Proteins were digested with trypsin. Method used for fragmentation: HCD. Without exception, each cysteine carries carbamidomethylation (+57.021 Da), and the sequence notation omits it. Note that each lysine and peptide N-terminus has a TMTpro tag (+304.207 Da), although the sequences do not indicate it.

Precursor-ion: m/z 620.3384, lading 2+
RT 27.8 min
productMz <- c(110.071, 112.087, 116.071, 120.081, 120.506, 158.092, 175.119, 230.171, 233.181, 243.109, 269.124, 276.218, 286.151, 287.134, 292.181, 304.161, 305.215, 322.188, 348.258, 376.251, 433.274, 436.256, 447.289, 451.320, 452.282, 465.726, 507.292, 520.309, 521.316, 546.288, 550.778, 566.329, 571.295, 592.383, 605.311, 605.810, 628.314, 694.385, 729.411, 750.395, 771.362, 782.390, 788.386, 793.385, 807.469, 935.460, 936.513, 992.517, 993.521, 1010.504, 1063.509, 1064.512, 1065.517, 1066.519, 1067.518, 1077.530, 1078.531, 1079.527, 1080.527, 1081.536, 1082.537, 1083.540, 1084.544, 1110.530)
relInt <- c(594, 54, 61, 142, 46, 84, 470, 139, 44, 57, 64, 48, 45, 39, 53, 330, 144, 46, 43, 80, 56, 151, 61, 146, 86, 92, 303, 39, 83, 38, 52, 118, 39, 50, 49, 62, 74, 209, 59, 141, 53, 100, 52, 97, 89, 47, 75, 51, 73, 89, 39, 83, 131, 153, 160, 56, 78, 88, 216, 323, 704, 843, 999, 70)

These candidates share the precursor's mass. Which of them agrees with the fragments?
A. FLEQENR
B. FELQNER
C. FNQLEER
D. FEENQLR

C
Matched b and y ions: 3 for A, 5 for B, 9 for C and 3 for D.

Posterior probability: 99%
Fragment assignments: immonium R-NH3 at 112.087 | immonium F at 120.081 | y1-NH3 at 158.092 | y1 at 175.119 | y2-H2O at 286.151 | y2-NH3 at 287.134 | y2 at 304.161 | intact tag at 305.215 | b1 at 452.282 | y4 at 546.288 | b2 at 566.329 | b3 at 694.385 | y6-NH3 at 771.362 | y6 at 788.386 | b4 at 807.469 | b5 at 936.513